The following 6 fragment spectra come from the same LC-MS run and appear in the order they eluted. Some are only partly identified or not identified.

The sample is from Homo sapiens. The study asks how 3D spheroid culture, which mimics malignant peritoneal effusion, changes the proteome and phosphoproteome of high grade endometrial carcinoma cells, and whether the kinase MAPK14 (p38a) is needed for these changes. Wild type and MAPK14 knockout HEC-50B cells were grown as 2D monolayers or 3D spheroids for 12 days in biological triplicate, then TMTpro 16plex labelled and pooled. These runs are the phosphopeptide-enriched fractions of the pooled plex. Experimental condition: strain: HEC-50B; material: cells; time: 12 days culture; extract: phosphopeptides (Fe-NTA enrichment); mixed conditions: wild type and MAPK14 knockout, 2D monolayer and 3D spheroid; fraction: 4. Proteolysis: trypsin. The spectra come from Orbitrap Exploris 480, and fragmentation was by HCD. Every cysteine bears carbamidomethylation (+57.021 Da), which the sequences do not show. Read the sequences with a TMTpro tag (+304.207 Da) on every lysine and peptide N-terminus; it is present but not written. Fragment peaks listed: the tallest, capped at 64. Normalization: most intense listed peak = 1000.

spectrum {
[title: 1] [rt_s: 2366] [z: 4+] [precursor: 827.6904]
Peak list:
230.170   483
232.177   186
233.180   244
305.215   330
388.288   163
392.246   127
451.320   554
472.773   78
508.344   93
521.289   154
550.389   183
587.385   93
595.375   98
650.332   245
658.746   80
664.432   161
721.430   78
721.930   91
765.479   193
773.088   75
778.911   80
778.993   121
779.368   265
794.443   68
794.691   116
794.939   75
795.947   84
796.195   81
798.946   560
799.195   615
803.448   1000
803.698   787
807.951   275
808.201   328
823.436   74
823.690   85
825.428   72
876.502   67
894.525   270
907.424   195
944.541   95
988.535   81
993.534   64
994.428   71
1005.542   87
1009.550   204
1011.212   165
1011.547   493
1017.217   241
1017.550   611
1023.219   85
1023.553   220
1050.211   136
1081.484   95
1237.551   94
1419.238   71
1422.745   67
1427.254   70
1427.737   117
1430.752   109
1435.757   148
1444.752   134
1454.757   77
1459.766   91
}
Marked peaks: 305.215 tag ion, 392.246 b1, 451.320 y1, 521.289 b2, 550.389 y2, 650.332 b3, 664.432 y3, 721.430 y7^2+, 721.930 y7^2+ isotope, 765.479 y4, 779.368 b4, 823.436 parent-NH3^4+, 823.690 parent-NH3^4+ isotope, 894.525 y5, 1009.550 y6, 1237.551 b9-H3PO4
Matches:
1. SEEEQSSS[Phospho]SVKKDETNVK, 0.30
2. SEEEQSSSS[Phospho]VKKDETNVK, 0.30
3. SEEEQSS[Phospho]SSVKKDETNVK, 0.20
4. SEEEQS[Phospho]SSSVKKDETNVK, 0.15
The fragments leave the site open.

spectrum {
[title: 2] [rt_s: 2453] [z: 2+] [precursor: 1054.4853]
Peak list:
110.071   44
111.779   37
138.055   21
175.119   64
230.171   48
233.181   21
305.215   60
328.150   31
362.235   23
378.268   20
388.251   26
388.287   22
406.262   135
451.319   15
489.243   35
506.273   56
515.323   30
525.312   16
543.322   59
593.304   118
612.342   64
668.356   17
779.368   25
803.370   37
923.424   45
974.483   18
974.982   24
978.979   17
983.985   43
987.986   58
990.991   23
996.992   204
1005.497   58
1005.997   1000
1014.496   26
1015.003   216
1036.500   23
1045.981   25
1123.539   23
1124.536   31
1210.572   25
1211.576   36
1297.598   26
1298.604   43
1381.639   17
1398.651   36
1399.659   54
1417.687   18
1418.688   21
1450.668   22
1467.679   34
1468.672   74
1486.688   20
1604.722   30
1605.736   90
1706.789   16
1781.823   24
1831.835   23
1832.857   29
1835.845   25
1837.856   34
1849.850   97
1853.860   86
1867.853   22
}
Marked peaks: 110.071 imm(H), 175.119 y1, 305.215 tag ion, 378.268 a1, 406.262 b1, 489.243 y4-NH3, 506.273 y4, 515.323 a2, 525.312 b2-H2O, 543.322 b2, 593.304 y5, 612.342 b3-H3PO4, 779.368 y7, 923.424 y9, 974.483 b7-H3PO4, 1005.497 parent-H3PO4^2+, 1036.500 y10, 1045.981 parent-NH3^2+, 1123.539 y11, 1124.536 y11 isotope, 1210.572 y12, 1211.576 y12 isotope, 1297.598 y13, 1398.651 y14, 1399.659 y14 isotope, 1417.687 b12-H3PO4, 1418.688 b12-H3PO4 isotope, 1467.679 y15-H3PO4, 1604.722 y16-H3PO4
Matches:
1. THS[Phospho]TSSSLGSGESPFSR, 0.98

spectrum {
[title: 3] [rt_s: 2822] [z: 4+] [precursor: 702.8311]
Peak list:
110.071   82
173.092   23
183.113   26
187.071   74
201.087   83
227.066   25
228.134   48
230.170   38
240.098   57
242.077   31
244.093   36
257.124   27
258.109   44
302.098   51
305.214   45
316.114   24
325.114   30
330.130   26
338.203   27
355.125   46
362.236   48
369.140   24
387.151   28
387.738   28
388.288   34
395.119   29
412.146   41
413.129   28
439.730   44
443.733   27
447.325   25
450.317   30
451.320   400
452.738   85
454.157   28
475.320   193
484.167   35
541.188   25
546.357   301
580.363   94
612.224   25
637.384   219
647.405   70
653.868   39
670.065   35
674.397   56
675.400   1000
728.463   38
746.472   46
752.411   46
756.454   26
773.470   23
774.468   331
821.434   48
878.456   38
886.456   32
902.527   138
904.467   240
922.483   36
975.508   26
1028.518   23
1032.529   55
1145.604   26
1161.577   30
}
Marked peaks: 173.092 int AT, 187.071 int GE, 201.087 int AE, 228.134 int VQ, 240.098 int GEA-H2O, 244.093 int QD, 257.124 int QQ, 258.109 int GEA, 302.098 int DGE, 305.214 tag ion, 316.114 int EEG, 330.130 int EAE, 362.236 b1, 387.151 int GEAE, 447.325 a2, 451.320 y1, 475.320 b2, 546.357 b3, 580.363 y2, 637.384 y3, 647.405 a4, 675.400 b4, 746.472 a5, 752.411 y4, 756.454 b5-H2O, 774.468 b5, 821.434 y5-H3PO4, 902.527 b6, 922.483 y6-H3PO4, 1145.604 b8
Matches:
1. GLAEVQQDGEAEEGATS[Phospho]DGEK, 0.90
2. GLAEVQQDGEAEEGAT[Phospho]SDGEK, 0.10
The fragments leave the site open.

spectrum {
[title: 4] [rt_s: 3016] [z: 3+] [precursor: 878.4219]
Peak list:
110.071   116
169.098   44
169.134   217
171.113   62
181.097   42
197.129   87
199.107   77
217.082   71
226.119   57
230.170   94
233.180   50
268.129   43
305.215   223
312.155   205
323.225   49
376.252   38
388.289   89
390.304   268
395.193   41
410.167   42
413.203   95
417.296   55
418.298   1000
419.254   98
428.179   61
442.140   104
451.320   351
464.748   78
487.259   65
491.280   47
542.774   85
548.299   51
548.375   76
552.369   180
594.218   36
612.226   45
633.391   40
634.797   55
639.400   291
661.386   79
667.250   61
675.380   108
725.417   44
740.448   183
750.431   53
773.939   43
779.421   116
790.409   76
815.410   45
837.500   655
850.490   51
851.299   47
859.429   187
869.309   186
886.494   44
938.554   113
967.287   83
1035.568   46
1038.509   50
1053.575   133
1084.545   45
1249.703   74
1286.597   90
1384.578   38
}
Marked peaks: 169.134 int PV-CO, 171.113 int TP-CO, 181.097 int TP-H2O, 197.129 int PV, 199.107 int TP, 217.082 int DT, 226.119 int PQ, 305.215 tag ion, 312.155 int DPV, 390.304 a1, 413.203 int PVDT, 418.298 b1, 419.254 y5^2+, 428.179 int PQSD, 451.320 y1, 552.369 y2, 639.400 y3, 675.380 b3, 740.448 y4, 790.409 b4, 837.500 y5, 859.429 b5-H3PO4, 938.554 y6, 1035.568 y7-H2O, 1053.575 y7, 1084.545 b7-H3PO4, 1249.703 y9, 1286.597 b9-H3PO4, 1384.578 b9
Matches:
1. IPCDS[Phospho]PQSDPVDTPTSTK, 0.90

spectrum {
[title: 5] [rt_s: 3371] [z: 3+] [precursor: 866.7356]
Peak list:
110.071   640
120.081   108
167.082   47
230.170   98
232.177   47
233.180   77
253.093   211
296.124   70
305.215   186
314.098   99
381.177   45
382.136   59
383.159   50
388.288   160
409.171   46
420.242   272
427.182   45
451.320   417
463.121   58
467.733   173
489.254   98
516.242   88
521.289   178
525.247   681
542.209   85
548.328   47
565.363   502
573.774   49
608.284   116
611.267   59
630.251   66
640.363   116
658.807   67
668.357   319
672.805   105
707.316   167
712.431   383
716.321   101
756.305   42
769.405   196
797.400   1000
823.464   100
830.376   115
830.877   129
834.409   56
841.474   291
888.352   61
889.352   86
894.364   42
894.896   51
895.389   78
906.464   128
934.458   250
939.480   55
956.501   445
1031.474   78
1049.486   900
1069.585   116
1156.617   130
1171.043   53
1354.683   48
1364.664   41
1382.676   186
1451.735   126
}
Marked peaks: 110.071 imm(H), 120.081 imm(F), 253.093 int HD, 305.215 tag ion, 382.136 int EHD, 420.242 b1, 451.320 y1, 467.733 b5^2+, 516.242 b6-H2O^2+, 521.289 b2, 525.247 b6^2+, 565.363 y2, 573.774 b7^2+, 608.284 b8-H3PO4^2+, 640.363 a3, 668.357 b3, 672.805 b9-H3PO4^2+, 712.431 y3, 716.321 b10-H3PO4^2+, 756.305 b10-H2O^2+, 769.405 a4, 797.400 b4, 823.464 y4-H2O, 830.376 b12-H3PO4^2+, 830.877 b12-H3PO4^2+ isotope, 841.474 y4, 894.896 b13-H3PO4^2+, 895.389 b13-H3PO4^2+ isotope, 906.464 a5, 934.458 b5, 939.480 y5-NH3, 956.501 y5, 1031.474 b6-H2O, 1049.486 b6, 1069.585 y6, 1156.617 y7, 1354.683 y9-H3PO4, 1451.735 y10-H3PO4
Matches:
1. DTFEHDPS[Phospho]ESIDEFNK, 0.99

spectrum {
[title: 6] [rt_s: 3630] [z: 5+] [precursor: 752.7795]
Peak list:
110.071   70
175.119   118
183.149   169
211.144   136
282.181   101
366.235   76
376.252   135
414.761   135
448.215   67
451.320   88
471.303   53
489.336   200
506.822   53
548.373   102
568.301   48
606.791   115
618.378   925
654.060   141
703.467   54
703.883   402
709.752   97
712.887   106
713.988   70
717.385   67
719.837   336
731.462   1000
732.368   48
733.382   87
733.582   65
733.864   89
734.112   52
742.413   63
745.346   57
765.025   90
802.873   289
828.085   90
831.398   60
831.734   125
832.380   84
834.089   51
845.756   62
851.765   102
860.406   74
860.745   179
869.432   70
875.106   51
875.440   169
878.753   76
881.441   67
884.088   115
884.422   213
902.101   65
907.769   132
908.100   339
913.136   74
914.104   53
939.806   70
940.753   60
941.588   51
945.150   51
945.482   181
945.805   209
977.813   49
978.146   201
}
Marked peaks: 110.071 imm(H), 175.119 y1, 282.181 int PLA, 376.252 b1, 448.215 y4, 489.336 b2, 606.791 y11^2+, 618.378 b3, 703.467 a4, 719.837 y13^2+, 731.462 b4, 745.346 y7, 802.873 y15-H3PO4^2+, 832.380 y8
Matches:
1. ALELPLAASSIPRPRT[Phospho]PS[Phospho]PESHRSPAEGSER, 0.50
2. ALELPLAAS[Phospho]SIPRPRTPS[Phospho]PESHRSPAEGSER, 0.20
3. ALELPLAASS[Phospho]IPRPRTPS[Phospho]PESHRSPAEGSER, 0.15
The fragments leave the site open.